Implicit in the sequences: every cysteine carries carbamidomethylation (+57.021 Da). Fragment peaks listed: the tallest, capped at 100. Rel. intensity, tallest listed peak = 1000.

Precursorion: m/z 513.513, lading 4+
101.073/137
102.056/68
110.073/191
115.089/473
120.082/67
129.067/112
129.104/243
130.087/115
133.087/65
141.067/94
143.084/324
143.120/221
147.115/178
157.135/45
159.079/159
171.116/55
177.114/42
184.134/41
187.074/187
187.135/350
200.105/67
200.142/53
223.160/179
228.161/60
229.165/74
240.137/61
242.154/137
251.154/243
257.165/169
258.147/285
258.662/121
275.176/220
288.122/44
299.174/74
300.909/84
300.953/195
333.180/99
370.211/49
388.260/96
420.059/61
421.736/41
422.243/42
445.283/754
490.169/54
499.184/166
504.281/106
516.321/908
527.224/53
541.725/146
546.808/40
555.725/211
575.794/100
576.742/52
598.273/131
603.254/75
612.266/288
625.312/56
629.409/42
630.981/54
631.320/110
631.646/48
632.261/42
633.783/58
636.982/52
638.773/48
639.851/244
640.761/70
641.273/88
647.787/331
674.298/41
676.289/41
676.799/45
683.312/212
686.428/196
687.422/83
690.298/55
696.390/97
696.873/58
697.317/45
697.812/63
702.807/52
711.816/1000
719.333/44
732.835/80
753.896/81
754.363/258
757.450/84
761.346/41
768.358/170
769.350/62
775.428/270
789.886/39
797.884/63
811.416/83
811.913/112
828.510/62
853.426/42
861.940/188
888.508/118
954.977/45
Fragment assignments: imm. Q 101.07, imm. E 102.06, a2 115.09, y1-H2O 129.10, y1-NH3 130.09, b2 143.08, y1 147.12, b3 200.11, int(AGL) 242.15, y2-H2O 257.17, y2-NH3 258.15, y5^2+ 258.66, y2 275.18, int(GET) 288.12, int(GIQ) 299.17, int(AGIQ) 370.21, y3 388.26, y4 445.28, y5 516.32, b6-H2O 527.22, y6 629.41, y13^2+ 639.85, y7 686.43, y14^2+ 696.39, y15^2+ 753.90, y8 757.45, y16^2+ 811.42, y16^2+ iso1 811.91, y9 828.51, y17-NH3^2+ 853.43, y17^2+ 861.94, y19^2+ 954.98
First choice: AAGETDDLGELLAAGLAGIQK + a calcium ion in place of two protons (+37.947 Da) (site open)
Estimated probability: 0.90
Protein: phosphoenolpyruvate--glycerone phosphotransferase (dhaL, A0A2R8A430) | Residues: 92-112 | Organism: Carnobacterium divergens

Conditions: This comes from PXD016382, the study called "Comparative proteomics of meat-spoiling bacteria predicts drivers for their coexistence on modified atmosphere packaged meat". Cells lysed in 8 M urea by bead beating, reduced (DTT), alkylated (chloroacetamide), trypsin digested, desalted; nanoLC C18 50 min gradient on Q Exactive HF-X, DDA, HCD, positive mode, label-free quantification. Recorded for this sample: material: bacterial cells; medium: meat simulation medium; time: exponential growth phase. Digest: trypsin. Instrument: Q Exactive HF-X; fragmentation: HCD.